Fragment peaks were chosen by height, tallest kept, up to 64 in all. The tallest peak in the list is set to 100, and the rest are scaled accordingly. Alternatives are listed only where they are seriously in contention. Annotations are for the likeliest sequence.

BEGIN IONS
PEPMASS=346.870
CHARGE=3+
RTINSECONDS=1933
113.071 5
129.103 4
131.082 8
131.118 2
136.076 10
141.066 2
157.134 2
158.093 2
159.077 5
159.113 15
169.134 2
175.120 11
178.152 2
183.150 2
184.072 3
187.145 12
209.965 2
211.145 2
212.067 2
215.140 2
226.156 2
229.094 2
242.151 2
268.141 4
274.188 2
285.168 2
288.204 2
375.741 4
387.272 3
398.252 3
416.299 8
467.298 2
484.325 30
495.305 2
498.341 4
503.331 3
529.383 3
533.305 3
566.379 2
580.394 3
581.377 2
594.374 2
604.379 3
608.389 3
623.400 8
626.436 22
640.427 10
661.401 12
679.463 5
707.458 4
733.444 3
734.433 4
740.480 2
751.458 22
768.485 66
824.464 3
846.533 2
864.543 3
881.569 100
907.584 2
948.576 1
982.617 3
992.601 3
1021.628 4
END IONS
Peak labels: 416.299 [y3], 503.331 [y4], 604.379 [y5], 661.401 [y6], 824.464 [y7], 215.140 [b2], 129.103 [y1-H2O], 187.145 [a2], 136.076 [immonium Y]
Proposed peptide: TLYGTSIRK
Confidence: good, 90%
Alternative assignments: none found
Mods: none; Formula: C46H79N13O14; Theoretical neutral mass: 1037.5869 Da; Bond coverage: 5 of 8; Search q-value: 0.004; Species: Homo sapiens; Observed mass: 1037.588 Da; Order not shown by the fragments: T1-L2, I7-K9

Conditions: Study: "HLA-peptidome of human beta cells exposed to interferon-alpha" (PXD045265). Source organism: Homo sapiens. Protease: none. Instrument for these spectra: Q Exactive HF.